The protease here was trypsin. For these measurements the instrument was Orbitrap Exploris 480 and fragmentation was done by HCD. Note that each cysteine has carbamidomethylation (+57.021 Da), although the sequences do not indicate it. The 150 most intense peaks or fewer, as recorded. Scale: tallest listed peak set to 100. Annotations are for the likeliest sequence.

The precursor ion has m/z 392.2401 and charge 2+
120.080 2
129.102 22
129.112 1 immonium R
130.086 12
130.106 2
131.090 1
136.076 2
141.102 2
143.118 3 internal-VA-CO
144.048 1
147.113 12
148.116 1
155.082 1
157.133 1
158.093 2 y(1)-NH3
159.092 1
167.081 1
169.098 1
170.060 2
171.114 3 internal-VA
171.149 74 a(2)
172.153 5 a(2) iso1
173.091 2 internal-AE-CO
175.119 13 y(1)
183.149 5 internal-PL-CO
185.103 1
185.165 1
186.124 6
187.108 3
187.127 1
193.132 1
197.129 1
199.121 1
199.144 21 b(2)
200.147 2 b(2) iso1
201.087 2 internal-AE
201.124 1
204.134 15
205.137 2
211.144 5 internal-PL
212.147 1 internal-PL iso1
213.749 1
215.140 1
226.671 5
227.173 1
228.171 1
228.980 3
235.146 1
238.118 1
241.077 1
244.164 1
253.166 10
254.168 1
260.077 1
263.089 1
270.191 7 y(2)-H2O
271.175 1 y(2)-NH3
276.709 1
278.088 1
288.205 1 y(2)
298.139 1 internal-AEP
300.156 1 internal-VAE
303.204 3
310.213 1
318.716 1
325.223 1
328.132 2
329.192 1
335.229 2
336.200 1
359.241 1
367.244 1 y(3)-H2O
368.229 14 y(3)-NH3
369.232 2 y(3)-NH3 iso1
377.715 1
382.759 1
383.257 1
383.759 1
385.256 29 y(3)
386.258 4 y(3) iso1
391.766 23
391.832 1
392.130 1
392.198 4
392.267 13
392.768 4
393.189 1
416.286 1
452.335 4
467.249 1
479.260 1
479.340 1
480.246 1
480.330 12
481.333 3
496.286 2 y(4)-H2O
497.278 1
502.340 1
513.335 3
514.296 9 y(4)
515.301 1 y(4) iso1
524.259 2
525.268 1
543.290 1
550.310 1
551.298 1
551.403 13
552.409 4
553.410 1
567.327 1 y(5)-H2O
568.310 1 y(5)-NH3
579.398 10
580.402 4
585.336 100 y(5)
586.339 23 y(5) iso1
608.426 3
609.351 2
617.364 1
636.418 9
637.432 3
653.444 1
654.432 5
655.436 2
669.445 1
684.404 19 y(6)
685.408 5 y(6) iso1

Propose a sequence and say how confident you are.
VVAEPLR (0.99)

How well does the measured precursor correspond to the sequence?
Referenced to the computed m/z of 392.2398, the error is +0.8 ppm.

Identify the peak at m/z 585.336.
The ion y(5) accounts for m/z 585.336: the last 5 residues (AEPLR), charge 1+.

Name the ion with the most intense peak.
m/z 585.336 is assigned as y(5), that is, the last 5 residues (AEPLR), charge 1+.

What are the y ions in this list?
y1, y2, y3, y4, y5 and y6.